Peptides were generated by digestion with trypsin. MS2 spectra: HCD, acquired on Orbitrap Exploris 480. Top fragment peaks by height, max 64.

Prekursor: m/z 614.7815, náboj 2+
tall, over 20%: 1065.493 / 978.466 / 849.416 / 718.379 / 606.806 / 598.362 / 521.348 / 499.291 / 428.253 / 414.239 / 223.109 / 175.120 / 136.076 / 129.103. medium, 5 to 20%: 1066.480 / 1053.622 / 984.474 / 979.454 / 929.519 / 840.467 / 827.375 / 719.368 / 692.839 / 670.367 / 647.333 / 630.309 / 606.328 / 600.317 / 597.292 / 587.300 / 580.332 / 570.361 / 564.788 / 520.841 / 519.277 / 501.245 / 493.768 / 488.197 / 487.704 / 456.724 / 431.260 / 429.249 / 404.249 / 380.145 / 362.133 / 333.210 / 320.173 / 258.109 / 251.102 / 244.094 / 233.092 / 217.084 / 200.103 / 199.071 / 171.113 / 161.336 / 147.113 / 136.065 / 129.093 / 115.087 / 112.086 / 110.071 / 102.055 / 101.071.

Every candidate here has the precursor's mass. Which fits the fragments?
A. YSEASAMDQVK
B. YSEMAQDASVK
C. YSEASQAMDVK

YSEMAQDASVK, candidate B.

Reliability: confident
Assigned peaks:
- Imm-Y, 136.076
- y1-H2O, 129.103
- y7, 718.379
- y10, 1065.493
- y8, 849.416
- y9, 978.466
- a2, 223.109
- b2-H2O, 233.092
- y6, 647.333
- b3-H2O, 362.133
- b2, 251.102
- Imm-Q, 101.071
- b3, 380.145
- y4, 404.249
- Imm-E, 102.055
- y5, 519.277
- y3, 333.210
- y1, 147.113
- y6-NH3, 630.309